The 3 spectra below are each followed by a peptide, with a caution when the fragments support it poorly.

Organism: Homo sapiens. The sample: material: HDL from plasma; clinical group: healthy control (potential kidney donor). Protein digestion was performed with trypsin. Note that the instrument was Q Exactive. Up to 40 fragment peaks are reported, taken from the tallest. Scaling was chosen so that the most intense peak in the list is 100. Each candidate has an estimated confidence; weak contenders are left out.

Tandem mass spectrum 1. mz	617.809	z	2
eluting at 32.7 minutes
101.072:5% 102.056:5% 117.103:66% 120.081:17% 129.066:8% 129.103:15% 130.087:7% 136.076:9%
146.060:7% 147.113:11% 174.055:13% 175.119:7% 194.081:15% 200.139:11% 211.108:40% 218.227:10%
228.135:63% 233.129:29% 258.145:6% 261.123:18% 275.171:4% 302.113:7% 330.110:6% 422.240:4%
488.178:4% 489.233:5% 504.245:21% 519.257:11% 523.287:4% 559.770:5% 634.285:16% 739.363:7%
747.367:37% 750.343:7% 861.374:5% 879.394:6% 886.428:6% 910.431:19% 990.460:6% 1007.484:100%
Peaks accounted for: 147.113 = y1; 275.171 = y2; 422.240 = y3; 519.257 = y4; 634.285 = y5; 747.367 = y6; 910.431 = y7; 1007.484 = y8; 504.245 = y8(2+); 228.135 = b2; 129.103 = y1-18; 130.087 = y1-17; 258.145 = y2-17; 990.460 = y8-17; 211.108 = b2-17; 200.139 = a2; 233.129 = PY-28 internal; 261.123 = PY internal; 488.178 = DD[-18.0106]FQ internal; 489.233 = PYLD internal; 101.072 = Imm-Q; 120.081 = Imm-F; 136.076 = Imm-Y
Call: VQPYLDD[-18.0106]FQK
Est. probability: 0.80
Not ruled out: VQPYLD[-18.0106]DFQK 0.05

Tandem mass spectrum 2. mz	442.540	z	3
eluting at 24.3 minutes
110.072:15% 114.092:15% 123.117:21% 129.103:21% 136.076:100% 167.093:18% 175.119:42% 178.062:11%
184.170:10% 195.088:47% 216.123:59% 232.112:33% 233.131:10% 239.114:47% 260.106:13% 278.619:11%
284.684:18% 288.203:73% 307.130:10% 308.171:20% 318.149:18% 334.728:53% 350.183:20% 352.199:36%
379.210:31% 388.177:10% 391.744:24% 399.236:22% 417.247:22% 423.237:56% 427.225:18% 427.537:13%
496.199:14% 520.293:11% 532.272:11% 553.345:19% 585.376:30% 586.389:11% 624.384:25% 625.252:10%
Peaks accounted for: 175.119 = y1; 288.203 = y2; 417.247 = y3; 278.619 = y4(2+); 239.114 = b2; 352.199 = b3; 423.237 = b4; 520.293 = b5; 399.236 = y3-18; 625.252 = y5-18; 110.072 = Imm-H; 136.076 = Imm-Y
Call: THLAPYSDELR with an aluminium ion in place of three protons (+23.958 Da); the site is not settled
Est. probability: 0.90

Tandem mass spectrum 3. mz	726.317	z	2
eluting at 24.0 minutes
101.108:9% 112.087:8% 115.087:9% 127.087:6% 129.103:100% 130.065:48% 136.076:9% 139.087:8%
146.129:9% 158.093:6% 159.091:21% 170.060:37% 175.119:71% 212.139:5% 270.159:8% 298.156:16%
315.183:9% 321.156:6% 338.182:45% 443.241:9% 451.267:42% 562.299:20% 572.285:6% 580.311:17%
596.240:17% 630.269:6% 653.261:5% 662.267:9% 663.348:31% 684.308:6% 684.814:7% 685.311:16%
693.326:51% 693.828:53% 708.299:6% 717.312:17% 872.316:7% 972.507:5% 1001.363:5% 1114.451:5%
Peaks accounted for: 175.119 = y1; 338.182 = y2; 451.267 = y3; 580.311 = y4; 662.267 = y9(2+); 315.183 = b2; 443.241 = b3; 596.240 = b4; 872.316 = b6; 1001.363 = b7; 1114.451 = b8; 158.093 = y1-17; 321.156 = y2-17; 562.299 = y4-18; 663.348 = y5-64; 630.269 = y9-64(2+); 653.261 = y9-18(2+); 298.156 = b2-17; 101.108 = a1; 717.312 = precursor-18(2+); 112.087 = Imm-R-17; 136.076 = Imm-Y; 159.091 = Imm-W
Call: KWQEEM[+15.9949]ELYR and an aluminium ion in place of three protons (+23.958 Da), position not fixed by the fragments
Est. probability: 0.90